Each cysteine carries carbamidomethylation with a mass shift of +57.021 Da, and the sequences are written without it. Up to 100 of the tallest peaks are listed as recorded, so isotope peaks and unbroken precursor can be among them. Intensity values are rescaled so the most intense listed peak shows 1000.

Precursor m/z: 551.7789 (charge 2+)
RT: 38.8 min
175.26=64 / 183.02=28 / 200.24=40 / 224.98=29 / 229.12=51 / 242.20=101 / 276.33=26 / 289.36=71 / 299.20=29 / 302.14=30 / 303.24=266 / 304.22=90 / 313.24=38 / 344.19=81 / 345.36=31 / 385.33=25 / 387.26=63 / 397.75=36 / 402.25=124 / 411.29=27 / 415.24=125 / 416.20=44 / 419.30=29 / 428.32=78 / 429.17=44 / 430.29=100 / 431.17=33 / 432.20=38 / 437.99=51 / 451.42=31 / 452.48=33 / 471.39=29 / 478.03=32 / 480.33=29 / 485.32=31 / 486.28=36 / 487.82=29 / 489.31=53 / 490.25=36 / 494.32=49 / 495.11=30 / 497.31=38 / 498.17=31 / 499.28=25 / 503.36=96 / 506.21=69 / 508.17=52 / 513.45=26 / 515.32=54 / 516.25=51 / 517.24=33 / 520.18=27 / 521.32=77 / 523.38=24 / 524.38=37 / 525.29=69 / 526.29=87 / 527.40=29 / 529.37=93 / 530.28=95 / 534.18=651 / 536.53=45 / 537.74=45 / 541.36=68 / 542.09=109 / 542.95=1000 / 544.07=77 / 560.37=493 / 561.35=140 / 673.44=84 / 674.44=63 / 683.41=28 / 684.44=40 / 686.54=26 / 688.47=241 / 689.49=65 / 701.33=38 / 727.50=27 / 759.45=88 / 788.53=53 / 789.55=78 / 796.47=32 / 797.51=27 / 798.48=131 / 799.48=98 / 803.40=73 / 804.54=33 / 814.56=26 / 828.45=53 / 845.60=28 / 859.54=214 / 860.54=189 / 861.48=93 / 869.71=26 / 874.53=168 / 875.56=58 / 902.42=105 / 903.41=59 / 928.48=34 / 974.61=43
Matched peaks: y1 at 175.26; y2 at 289.36; y3 at 402.25; y4 at 503.36; y5 at 560.37; y6 at 688.47; y7 at 759.45; y8 at 874.53; b2 at 229.12; b3 at 344.19; b4 at 415.24; b7 at 701.33; b9 at 928.48; y4-H2O at 485.32; b5-H2O at 525.29; b5-NH3 at 526.29; b7-H2O at 683.41; b8-H2O at 796.47; a4 at 387.26; precursor-H2O^2+ at 542.95; b4 M+1 at 416.20; b5-NH3 M+1 at 527.40; y5 M+1 at 561.35; y6 M+1 at 689.49; y8 M+1 at 875.56
Suggested sequence: LDDAQGTLNR
Posterior probability: 99%
Calculated mass: 1101.5415 Da | Backbone bonds with an ion: 8 of 9 | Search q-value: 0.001 | Organism: Myxococcus xanthus | Stretches of unproven order: L1-D2

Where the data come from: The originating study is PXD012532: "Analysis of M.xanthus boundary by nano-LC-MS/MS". This sample is of Myxococcus xanthus DK 1622 origin. The sample: strain: DK1622; material: colony cells from interaction zone; medium: CTT agar (1.5%); pairing: wild type with wild type (non-boundary); genotype: wild type. The digesting enzyme was trypsin. Note that the data were acquired on LTQ Orbitrap Velos with CID fragmentation. Fragment m/z values are accurate only to about 0.5.